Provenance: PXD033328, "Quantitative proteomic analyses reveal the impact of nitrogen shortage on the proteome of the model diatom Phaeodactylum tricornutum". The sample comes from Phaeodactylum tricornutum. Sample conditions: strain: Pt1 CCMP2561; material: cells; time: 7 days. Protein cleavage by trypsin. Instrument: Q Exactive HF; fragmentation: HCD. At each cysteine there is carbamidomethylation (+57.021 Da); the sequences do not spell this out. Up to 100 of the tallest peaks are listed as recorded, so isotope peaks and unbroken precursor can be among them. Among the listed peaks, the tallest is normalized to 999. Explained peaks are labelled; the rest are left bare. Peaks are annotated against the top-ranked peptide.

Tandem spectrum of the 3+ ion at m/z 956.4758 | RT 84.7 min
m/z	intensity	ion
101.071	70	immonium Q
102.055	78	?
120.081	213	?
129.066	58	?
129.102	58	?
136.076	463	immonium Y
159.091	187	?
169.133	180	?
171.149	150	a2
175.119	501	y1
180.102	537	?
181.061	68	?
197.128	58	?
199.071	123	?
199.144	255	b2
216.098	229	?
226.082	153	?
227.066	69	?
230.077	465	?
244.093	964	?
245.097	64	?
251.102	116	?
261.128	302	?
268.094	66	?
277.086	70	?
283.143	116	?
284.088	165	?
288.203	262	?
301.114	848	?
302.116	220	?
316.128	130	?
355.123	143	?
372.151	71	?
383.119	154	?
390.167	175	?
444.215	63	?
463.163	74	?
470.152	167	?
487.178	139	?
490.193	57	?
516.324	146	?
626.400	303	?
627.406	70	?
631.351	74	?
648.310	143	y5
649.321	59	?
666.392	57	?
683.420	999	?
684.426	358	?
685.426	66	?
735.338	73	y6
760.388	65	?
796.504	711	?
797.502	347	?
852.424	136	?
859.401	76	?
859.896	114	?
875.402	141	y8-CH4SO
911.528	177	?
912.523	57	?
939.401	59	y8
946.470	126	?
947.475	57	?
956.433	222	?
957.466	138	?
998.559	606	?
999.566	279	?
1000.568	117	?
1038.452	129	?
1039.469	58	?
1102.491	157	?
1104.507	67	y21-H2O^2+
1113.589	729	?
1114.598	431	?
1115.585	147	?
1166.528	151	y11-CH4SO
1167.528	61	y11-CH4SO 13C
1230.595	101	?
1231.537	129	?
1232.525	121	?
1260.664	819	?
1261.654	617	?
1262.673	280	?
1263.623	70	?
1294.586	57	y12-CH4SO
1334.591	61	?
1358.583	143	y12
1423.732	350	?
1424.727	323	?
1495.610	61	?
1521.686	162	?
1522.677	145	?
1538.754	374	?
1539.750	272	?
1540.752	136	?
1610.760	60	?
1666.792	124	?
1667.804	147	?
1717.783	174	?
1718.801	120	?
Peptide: VVISDQLTDSPAALVQGAYGM(+15.99)SPTM(+15.99)QR
Confidence in the match: 60%
Other candidates: other [40%]
Observed mass: 2866.406 Da